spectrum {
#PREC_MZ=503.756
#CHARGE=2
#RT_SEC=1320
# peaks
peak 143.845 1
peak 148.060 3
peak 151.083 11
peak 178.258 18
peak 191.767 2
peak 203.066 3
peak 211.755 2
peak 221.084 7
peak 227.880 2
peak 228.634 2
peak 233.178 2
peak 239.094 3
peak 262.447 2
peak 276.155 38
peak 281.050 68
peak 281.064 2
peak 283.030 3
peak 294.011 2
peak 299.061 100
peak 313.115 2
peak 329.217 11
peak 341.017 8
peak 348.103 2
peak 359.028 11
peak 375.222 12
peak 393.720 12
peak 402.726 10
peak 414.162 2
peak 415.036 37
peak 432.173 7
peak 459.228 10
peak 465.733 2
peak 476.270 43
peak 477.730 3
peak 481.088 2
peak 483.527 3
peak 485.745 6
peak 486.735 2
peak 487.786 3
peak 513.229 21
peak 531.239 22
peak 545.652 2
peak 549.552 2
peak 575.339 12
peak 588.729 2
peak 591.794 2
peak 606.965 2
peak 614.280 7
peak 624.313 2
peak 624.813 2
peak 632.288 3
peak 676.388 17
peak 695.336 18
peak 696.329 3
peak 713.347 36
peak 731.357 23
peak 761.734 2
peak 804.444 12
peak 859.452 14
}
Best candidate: SDQTVTVKE 99%
Mods: none
Chemical formula: C41H71N11O18
Cleavages seen: 7 of 8
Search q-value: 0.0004
Protein's organism: Homo sapiens
Annotation:
y1: 148.060
b2: 203.066
y2: 276.155
b3-18: 313.115
TVK internal: 329.217
y3: 375.222
y7-18^2: 393.720
y7^2: 402.726
b4-18: 414.162
b4: 432.173
y4: 476.270
b5-18: 513.229
b5: 531.239
y5: 575.339
b6-18: 614.280
b6: 632.288
y6: 676.388
b7-18: 713.347
b7: 731.357
y7: 804.444
b8: 859.452

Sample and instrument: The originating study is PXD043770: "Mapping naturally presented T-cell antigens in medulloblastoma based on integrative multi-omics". The sample was sourced from Homo sapiens. Sample conditions: material: brain tumor tissue; clinical group: medulloblastoma; extract: HLA class I immunoprecipitation (W6/32). These peptides were analyzed without prior protease digestion. Acquired on Orbitrap Fusion Lumos with CID.